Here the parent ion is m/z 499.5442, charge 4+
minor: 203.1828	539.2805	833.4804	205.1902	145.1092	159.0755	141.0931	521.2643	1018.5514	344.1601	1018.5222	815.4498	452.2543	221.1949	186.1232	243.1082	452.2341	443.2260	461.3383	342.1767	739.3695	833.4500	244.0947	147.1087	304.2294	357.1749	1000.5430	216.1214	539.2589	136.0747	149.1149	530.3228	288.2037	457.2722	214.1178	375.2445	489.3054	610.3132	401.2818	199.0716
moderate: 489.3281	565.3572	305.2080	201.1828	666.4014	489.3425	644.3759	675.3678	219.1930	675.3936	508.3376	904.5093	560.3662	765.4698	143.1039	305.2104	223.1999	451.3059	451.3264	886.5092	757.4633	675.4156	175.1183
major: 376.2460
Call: (itraq8)-AIADTGANVIVTGGK(itraq8) - firm, 99%
Formula: C73[13C]14H151N23[15N]2O27
Intensity explained: 49%
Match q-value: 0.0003
From protein: T-complex protein 1 subunit theta (CCT8, A0ABI7Y1X6)
Residues: 282-296
Organism: Felis catus
Observed mass: 1994.148 Da
Stretches of unproven order: T5-G6, V9-I10
Ion assignments:
ion	m/z
y1	451.33
y2	508.34
y3	565.36
y4	666.40
y5	765.47
b1	376.25
b2	489.33
b3	560.37
b4	675.39
b6	833.48
b7	904.51
b8	1018.55
b6-H2O	815.45
b7-H2O	886.51
b8-H2O	1000.54
a2	461.34
internal-TG	159.08
internal-NV-CO	186.12
internal-NV	214.12
internal-GAN	243.11
internal-GANV	342.18
cleaved tag	305.21

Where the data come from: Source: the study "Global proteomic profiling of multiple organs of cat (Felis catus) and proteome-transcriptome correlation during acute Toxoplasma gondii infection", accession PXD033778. Sample source (organism): Felis catus. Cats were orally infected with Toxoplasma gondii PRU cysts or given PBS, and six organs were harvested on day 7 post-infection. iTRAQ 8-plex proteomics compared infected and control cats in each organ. The sample: time: 7 days post-infection. Proteolytic enzyme: trypsin. Mass spectrometer used: TripleTOF 5600.